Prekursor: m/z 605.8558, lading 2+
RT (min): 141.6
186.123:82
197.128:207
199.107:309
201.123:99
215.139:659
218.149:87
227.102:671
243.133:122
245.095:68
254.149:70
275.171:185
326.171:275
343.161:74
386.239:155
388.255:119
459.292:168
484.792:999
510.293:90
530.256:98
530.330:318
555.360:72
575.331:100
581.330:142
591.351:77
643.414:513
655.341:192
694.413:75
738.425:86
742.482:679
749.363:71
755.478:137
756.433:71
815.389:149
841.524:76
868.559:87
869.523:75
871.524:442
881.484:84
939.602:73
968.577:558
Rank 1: ELPEVLAAIGAK (0.99)
Modifications: none | Formula: C55H95N13O17 | Monoisotopic mass: 1209.6969 Da | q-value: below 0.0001 | Protein: Ribosomal protein uS12 methylthiotransferase RimO (rimO, Q8KCL7) | Residues: 112-123 | Precursor neutral mass: 1209.697 Da
Peak assignments:
186.123:82 [?]
197.128:207 [?]
199.107:309 [int(PE-CO)]
201.123:99 [y2-NH3]
215.139:659 [a2]
218.149:87 [y2]
227.102:671 [int(PE)]
243.133:122 [b2]
245.095:68 [?]
254.149:70 [?]
275.171:185 [y3]
326.171:275 [int(PEV)]
343.161:74 [?]
386.239:155 [?]
388.255:119 [y4]
459.292:168 [y5]
484.792:999 [y10²⁺]
510.293:90 [int(PEVLA)]
530.256:98 [?]
530.330:318 [y6]
555.360:72 [?]
575.331:100 [?]
581.330:142 [int(PEVLAA)]
591.351:77 [?]
643.414:513 [y7]
655.341:192 [?]
694.413:75 [?]
738.425:86 [?]
742.482:679 [y8]
749.363:71 [?]
755.478:137 [?]
756.433:71 [?]
815.389:149 [?]
841.524:76 [?]
868.559:87 [?]
869.523:75 [?]
871.524:442 [y9]
881.484:84 [?]
939.602:73 [?]
968.577:558 [y10]

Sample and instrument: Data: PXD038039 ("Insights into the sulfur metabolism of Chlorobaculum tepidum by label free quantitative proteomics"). In terms of species, the sample is from Chlorobaculum tepidum TLS. Experimental condition: material: whole cell lysate; time: 20 hours post incubation. The enzyme used for digestion was trypsin. Precursor fragmentation: HCD.